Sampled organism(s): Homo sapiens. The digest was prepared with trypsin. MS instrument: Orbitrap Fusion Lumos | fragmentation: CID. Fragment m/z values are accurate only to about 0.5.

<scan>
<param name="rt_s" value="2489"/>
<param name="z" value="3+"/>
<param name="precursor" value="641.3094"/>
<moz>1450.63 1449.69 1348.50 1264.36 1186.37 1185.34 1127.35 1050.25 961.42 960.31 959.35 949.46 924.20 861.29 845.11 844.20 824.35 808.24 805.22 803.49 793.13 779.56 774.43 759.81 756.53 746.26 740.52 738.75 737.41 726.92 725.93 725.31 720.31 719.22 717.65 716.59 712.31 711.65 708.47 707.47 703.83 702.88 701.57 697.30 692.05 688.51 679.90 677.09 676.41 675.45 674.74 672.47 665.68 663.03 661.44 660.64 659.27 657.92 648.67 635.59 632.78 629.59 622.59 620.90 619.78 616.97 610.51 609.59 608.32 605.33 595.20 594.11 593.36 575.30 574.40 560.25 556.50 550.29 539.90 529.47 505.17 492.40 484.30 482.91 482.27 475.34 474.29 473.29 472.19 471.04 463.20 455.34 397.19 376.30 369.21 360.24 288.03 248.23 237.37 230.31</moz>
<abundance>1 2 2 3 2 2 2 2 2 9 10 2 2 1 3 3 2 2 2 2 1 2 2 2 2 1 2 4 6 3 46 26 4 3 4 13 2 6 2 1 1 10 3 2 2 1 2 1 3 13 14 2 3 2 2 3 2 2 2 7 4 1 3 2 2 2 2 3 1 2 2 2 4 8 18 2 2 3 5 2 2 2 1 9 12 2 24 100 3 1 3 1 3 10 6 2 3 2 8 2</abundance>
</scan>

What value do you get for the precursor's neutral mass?
It is 1920.906 Da, since (m/z − 1.00728) × 3 gives that value.

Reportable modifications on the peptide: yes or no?
Yes. What should be reported: a TMT 6/10/11-plex tag on K13.

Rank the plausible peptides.
NREEEWDPEYTPK[TMT6plex]
Est. probability: 0.99

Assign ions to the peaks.
369.21 is y4(2+); 376.30 is y1; 473.29 is y2; 474.29 is y2+i; 482.27 is y6(2+); 539.90 is y7(2+); 574.40 is y3; 575.30 is y3+i; 593.36 is b9(2+); 632.78 is y8(2+); 674.74 is b10(2+); 716.59 is b11-H2O(2+) or b11-NH3(2+); 720.31 is y4-NH3; 725.31 is b11(2+); 737.41 is y4; 844.20 is b6; 959.35 is b7; 1185.34 is b9; 1186.37 is b9+i

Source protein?
Thyroid hormone receptor-associated protein 3 (THRAP3, Q9Y2W1), residues 864 to 876.

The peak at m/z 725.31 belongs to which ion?
m/z 725.31 is b11(2+): the first 11 residues (NREEEWDPEYT), charge 2+.

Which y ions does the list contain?
y1, y2, y3, y4, y6, y7 and y8.